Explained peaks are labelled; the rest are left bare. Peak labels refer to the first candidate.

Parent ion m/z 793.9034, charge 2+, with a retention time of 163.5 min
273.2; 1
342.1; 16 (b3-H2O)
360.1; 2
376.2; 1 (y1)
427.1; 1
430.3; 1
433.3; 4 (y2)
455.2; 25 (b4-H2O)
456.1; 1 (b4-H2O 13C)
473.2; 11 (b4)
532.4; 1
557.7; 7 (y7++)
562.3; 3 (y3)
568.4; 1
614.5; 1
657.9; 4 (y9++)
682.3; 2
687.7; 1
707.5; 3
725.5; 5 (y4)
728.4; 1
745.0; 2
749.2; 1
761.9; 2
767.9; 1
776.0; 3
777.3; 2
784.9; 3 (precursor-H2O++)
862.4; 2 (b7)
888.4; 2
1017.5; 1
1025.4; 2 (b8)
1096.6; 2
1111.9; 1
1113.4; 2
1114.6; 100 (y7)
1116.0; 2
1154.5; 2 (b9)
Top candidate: [Acetyl]-MVSIPEYYEGK[TMT6plex], probability 99%
Modifications: acetylation on the N-terminus and a TMT 6/10/11-plex tag on K11; Chemical formula: C70[13C]4H112N13[15N]O22S; Error: +1.4 ppm; Intensity explained: 84%; Backbone bonds with an ion: 6 of 10; From protein: Fatty acyl-CoA reductase 1 (FAR1, Q8WVX9); Neutral mass: 1585.792 Da

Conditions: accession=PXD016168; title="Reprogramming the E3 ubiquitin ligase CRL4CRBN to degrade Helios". Taxon: Homo sapiens. Digested with trypsin. Acquired on Orbitrap Fusion Lumos with CID. Fragment tolerance: 0.5 m/z.